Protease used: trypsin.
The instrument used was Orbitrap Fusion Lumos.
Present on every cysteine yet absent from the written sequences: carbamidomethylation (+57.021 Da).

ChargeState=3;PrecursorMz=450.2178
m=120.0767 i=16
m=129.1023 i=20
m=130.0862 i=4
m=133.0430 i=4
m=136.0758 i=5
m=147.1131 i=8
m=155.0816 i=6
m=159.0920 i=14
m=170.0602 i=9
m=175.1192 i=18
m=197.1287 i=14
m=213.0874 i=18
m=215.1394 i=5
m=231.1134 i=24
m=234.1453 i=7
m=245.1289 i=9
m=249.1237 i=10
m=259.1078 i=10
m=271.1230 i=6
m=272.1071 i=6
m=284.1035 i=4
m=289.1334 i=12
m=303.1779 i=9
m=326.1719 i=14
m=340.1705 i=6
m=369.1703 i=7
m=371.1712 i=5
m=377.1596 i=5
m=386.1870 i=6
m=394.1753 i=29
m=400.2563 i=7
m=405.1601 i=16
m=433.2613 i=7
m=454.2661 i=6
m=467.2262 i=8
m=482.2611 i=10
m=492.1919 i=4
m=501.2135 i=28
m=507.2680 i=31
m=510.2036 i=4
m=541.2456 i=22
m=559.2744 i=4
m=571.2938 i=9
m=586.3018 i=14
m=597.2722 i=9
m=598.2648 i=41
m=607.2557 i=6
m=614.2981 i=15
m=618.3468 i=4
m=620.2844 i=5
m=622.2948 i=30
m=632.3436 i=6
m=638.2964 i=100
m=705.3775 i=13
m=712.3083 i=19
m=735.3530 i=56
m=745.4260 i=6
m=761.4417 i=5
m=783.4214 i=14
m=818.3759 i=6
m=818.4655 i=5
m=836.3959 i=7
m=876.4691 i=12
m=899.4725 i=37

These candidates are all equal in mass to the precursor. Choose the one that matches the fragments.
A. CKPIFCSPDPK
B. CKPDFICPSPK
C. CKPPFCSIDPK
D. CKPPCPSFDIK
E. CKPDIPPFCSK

Choose E, CKPDIPPFCSK.

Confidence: near certain
Peak annotations: 638.2964 (y5); 735.3530 (y6); 394.1753 (y3); 501.2135 (b4); 541.2456 (y4); 129.1023 (y1-H2O); 405.1601 (internal PFC); 614.2981 (b5); 326.1719 (internal PDI); 586.3018 (y10-NH3^2); 289.1334 (b2); 597.2722 (b5-NH3); 147.1131 (y1); 234.1453 (y2); 272.1071 (b2-NH3); 454.2661 (internal KPDI); 386.1870 (b3); 271.1230 (y4^2); 620.2844 (y5-H2O); 130.0862 (y1-NH3); 492.1919 (internal PFCS); 133.0430 (a1)